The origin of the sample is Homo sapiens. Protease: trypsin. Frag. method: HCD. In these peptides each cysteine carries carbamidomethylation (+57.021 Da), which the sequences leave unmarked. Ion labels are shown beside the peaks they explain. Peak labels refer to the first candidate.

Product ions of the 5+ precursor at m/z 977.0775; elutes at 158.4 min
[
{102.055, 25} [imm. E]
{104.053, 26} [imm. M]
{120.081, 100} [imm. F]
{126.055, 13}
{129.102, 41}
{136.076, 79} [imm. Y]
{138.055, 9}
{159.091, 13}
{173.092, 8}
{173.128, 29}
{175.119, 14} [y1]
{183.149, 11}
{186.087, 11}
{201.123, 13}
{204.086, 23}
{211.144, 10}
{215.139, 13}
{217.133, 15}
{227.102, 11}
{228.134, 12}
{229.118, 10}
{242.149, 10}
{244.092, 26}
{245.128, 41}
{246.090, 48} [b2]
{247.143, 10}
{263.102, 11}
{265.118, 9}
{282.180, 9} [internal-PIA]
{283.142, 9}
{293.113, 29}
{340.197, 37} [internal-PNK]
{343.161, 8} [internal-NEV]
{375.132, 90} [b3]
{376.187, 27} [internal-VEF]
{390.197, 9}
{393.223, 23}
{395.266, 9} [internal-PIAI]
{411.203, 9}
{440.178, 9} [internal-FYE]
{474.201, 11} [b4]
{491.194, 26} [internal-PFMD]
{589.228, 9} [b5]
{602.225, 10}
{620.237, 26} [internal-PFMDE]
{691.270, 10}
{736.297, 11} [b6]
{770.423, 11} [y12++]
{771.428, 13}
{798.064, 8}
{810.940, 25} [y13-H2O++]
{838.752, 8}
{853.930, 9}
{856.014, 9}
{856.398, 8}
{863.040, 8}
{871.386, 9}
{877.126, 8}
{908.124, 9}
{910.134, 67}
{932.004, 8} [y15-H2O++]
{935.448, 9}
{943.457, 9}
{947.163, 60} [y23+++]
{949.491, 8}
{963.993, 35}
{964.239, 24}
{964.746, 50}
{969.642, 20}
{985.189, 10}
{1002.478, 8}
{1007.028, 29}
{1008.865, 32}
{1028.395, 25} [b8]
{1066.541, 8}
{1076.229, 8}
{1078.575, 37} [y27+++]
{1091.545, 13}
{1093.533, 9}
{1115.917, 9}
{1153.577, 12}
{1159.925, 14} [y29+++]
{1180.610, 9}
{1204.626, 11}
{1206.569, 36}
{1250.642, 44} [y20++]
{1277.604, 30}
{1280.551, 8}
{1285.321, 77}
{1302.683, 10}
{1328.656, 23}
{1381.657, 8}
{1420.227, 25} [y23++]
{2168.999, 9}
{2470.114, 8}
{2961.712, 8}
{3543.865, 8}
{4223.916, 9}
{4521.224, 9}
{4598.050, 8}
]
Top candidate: MNEVDFYEPFMDEPIAIPNKPYTEEELVEFVKEHQRPTLR at M+1, probability 0.90
PTMs: none
Chemical formula: C221H331N53O68S2
Matched intensity: 41%
Bond coverage: 12 of 39
From protein: Calsequestrin-2 (CASQ2, O14958)
Residues: 211-250
Observed mass: 4880.351 Da (M+1 peak)
Order not shown by the fragments: M1-N2, Y7-E8, P9-M11, D12-E13, P14-I17, P18-K20, P21-V28, E29-L39